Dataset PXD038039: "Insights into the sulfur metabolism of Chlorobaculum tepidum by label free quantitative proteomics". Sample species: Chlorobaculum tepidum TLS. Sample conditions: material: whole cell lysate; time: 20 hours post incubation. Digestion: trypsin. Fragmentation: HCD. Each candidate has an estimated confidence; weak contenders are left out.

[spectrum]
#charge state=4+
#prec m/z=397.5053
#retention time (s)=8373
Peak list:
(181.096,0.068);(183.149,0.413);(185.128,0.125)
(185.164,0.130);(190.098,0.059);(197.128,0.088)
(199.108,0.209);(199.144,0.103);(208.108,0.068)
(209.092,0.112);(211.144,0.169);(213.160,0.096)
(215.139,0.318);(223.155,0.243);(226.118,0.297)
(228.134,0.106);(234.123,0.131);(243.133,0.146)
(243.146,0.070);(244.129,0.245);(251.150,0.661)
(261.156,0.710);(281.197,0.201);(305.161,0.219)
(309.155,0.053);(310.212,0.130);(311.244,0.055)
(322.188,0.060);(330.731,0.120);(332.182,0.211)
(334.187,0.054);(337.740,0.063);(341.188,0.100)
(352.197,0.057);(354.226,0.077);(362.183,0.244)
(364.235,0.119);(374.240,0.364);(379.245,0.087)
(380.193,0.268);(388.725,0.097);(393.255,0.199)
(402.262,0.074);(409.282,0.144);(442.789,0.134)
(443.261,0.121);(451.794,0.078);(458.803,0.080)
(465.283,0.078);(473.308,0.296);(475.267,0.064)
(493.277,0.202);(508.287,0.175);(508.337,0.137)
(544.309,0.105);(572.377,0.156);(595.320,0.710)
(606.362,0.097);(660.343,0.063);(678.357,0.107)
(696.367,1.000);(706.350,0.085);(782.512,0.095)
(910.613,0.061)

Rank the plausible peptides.
ALELHLKPIVVINK
Est. probability: 99%

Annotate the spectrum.
* 185.128 = b2
* 243.146 = y2-H2O
* 244.129 = y2-NH3
* 261.156 = y2
* 310.212 = internal-PIV
* 362.183 = internal-ELH-H2O
* 364.235 = internal-LHL
* 374.240 = y3
* 379.245 = internal-HLK
* 380.193 = internal-ELH
* 409.282 = internal-PIVV
* 443.261 = b8-NH3^2
* 473.308 = y4
* 493.277 = internal-LELH
* 572.377 = y5
* 782.512 = y7
* 910.613 = y8

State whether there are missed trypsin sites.
There are none.

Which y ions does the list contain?
y2, y3, y4, y5, y7 and y8.